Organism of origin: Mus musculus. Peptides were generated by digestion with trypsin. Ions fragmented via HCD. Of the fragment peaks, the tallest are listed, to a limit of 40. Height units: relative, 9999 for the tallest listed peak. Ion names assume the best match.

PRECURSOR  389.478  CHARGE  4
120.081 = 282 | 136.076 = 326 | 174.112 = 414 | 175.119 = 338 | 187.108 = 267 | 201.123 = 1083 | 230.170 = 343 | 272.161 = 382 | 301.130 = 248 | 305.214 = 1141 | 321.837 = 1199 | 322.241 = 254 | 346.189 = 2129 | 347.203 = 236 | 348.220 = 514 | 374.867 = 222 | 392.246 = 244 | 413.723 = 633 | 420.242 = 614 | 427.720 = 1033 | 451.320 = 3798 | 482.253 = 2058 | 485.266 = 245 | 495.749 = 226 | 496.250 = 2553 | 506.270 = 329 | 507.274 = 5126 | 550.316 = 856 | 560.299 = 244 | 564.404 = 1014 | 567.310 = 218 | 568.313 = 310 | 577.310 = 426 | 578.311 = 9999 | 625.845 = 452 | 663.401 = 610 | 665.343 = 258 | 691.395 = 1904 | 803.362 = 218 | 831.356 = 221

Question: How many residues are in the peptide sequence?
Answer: 7 amino acid residues.

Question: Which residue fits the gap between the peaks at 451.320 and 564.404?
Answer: Here the gap is 113.084, a match for leucine or isoleucine (L/I) with its residue mass of 113.084.

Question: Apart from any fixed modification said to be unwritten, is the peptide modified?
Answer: Yes, record a TMTpro tag on the N-terminus and a TMTpro tag on K7.

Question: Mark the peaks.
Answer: 451.320: y(1), 564.404: y(2), 420.242: b(1), 346.189: b(3)^2, 427.720: b(4)^2, 496.250: b(5)^2, 392.246: a(1), 136.076: imm Y, 305.214: whole tag

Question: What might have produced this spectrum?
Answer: {"(tmtpro)-DRDYHLK(tmtpro)": "secure"}

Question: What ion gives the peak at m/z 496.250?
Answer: Ion: b(5)^2. m/z: 496.250. Corresponds to the first 5 residues (DRDYH), charge 2+.

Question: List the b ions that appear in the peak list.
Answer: b1, b3, b4 and b5.